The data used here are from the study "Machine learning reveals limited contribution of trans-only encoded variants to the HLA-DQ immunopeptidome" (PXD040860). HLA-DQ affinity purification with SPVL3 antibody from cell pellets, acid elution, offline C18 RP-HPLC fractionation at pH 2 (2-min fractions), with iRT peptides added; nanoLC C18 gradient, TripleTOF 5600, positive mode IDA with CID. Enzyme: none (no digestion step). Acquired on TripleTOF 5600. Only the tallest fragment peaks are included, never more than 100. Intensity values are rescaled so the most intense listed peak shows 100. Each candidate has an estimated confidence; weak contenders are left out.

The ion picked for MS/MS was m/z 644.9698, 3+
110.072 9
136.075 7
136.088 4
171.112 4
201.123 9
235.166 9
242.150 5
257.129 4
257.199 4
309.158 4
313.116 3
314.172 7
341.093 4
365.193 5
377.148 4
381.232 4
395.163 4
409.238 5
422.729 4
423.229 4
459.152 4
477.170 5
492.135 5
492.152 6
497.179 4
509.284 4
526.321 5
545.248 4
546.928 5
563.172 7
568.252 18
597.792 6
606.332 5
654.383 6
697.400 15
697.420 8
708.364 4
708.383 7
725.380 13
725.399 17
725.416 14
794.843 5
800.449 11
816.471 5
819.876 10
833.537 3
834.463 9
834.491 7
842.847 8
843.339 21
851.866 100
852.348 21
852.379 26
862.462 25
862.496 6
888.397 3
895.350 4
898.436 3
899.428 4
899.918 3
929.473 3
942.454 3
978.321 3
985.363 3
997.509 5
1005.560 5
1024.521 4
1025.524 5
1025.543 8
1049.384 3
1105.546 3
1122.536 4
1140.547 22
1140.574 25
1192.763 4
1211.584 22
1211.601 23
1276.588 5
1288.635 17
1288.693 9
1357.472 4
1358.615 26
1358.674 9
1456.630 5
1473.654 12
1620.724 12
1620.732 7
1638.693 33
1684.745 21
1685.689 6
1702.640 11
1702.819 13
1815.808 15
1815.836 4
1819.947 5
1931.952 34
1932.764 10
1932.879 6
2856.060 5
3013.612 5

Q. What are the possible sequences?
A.
#1 QLRQQAHYDAM[+15.9949]DNDIV 0.99

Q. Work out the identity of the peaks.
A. immonium H (110.07), immonium Y (136.08), b2 (242.15), b3-NH3 (381.23), b7-H2O^2+ (422.73), b7-NH3^2+ (423.23), int(M[+15.9949]DND) (492.14), b4-NH3 (509.28), b10-NH3^2+ (597.79), b6-NH3 (708.38), b6 (725.40), a7 (834.46), b14-H2O^2+ (842.85), b14-NH3^2+ (843.34), b14^2+ (851.87), b7 (862.46), b8 (1025.52), b9-H2O (1122.54), b9 (1140.55), b10 (1211.58), b11 (1358.62), b12-NH3 (1456.63), b12 (1473.65), b14-NH3 (1685.69), b15 (1815.81), prec (1932.88)

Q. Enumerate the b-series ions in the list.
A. b2, b6, b7, b8, b9, b10, b11, b12, b14 and b15.

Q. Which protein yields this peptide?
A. Golgi integral membrane protein 4 (GOLIM4, O00461), residues 476 to 491.

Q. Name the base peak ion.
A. The ion observed at m/z 851.866 is b14^2+. It represents the first 14 residues (QLRQQAHYDAMDND), charge 2+.